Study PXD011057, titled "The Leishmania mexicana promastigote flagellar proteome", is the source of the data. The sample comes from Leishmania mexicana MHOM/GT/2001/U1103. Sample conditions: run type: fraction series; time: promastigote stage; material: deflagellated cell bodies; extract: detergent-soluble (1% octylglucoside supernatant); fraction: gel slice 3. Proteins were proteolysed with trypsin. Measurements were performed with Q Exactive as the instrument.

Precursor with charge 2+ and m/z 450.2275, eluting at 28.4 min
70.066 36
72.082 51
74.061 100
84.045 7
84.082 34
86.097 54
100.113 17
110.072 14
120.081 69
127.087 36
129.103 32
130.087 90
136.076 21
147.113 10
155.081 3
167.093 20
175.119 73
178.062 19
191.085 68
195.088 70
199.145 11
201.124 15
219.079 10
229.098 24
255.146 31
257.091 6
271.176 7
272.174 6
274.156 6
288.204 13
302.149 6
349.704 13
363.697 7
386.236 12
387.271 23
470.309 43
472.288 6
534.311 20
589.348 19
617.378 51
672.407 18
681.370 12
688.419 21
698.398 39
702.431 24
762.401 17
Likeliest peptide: M[Oxidation]AFM[Oxidation]VLR (99%)
Chemical formula: C39H66N10O10S2 | Precursor error: -0.0 ppm | Backbone bonds with an ion: 5 of 6 | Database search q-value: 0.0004 | Residues whose order the peaks leave open: M1-A2
Peak annotations:
175.12: y1 +R
288.20: y2 +L
387.27: y3 +V
534.31: y4 +M[Oxidation]
681.37: y5 +F
219.08: b2 +M[Oxidation]A
271.18: y2-NH3
470.31: y4-CH4SO
617.38: y5-CH4SO
688.42: y6-CH4SO
155.08: b2-CH4SO
302.15: b3-CH4SO
191.09: a2
72.08: immonium V
86.10: immonium L/I
120.08: immonium F